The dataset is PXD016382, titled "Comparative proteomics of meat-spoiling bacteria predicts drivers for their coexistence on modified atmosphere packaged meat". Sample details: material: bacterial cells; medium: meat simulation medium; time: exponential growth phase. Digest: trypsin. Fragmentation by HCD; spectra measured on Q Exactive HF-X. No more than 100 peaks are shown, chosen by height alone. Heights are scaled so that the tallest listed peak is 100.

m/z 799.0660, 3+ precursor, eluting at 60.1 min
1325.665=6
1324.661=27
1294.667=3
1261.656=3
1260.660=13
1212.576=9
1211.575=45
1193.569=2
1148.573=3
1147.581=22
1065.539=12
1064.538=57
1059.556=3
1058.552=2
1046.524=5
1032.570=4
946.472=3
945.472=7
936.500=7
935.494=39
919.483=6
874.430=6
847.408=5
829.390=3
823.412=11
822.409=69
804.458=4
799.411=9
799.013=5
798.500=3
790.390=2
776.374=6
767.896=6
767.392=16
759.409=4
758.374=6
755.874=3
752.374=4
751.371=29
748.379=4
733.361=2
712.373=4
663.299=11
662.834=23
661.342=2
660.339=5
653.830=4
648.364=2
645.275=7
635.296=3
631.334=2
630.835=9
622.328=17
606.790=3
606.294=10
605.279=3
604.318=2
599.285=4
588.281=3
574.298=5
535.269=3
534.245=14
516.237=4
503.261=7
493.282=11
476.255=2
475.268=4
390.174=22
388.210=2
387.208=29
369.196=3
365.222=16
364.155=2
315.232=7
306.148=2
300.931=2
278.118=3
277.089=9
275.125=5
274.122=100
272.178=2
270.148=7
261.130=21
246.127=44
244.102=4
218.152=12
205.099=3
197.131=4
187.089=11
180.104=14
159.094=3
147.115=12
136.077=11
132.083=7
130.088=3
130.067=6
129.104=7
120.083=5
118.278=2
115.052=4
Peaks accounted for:
136.077: immonium Y
945.472: y8+
874.430: y7+
120.083: immonium F
660.339: y5+
759.409: y6+
946.472: y8+ 13C
1059.556: y18++
278.118: b2+
661.342: y5+ 13C
1058.552: y9+
Shortlist:
1. YNDQFNALKNELADVEENIR 0.90
Mods: none
Formula: C103H159N29O37
Explained intensity: 5%
Bond coverage: 6 of 19
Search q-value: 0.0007
Protein: Plasmid mobilization protein, truncated (C122C_0755, A0ABP2BCJ0)
Measured neutral mass: 2394.176 Da
Order not fixed by the main ion series: Y1-N2, D3-E11, E16-R20
Probable second peptide in the scan: SWLM(+15.99)ELAEEQFAK (2+), giving y1+ 147.115, y2+ 218.152, b2+ 274.122, y3+ 365.222, b3+ 387.208, y4+ 493.282, b4+ 534.245, y5+ 622.328, y6+ 751.371, b6+ 776.374, y7+ 822.409, b7+ 847.408, y8+ 935.494, y9+ 1064.538, y10+ 1211.575, y11+ 1324.661